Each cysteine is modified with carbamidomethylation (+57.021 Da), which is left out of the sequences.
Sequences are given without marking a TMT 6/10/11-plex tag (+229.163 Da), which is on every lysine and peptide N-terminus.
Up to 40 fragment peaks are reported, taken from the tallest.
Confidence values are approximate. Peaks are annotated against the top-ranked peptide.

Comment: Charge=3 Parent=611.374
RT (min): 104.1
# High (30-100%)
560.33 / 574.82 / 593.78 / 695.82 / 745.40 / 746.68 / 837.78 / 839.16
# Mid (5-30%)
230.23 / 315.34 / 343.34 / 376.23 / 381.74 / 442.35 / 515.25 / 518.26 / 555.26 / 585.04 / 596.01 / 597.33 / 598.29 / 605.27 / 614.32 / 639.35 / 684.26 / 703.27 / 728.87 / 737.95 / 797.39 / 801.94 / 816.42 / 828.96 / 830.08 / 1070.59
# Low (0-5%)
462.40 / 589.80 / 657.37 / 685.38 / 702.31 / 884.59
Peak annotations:
y1+ 376.23
y4++ 381.74
y7++ 518.26
y8++ 574.82
y9++ 639.35
y10++ 695.82
y11++ 745.40
b1+ 343.34
b2+ 442.35
b3+ 555.26
b4+ 684.26
b5+ 797.39
b6+ 884.59
b8+ 1070.59
b11++ 728.87
y2-NH3+ 515.25
y3-NH3+ 614.32
b7-H2O++ 462.40
a1+ 315.34
b4+ isotope 685.38
Assignment: LVLELSGEMVRK
Confidence: very high
PTMs: only the fixed ones
Elemental formula: C76[13C]8H148N18[15N]2O22S
Backbone bonds with an ion: 8 of 11
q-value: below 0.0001
From protein: NADH dehydrogenase [ubiquinone] iron-sulfur protein 2, mitochondrial (Ndufs2, Q91WD5)
Residues: 97-108
Organism: Mus musculus
Measured neutral mass: 1831.100 Da

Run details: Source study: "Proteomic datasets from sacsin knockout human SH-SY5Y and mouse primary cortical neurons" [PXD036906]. Organism of origin: Mus musculus. The digestion used trypsin. For these spectra the fragmentation method was CID. Fragment tolerance: 0.5 m/z.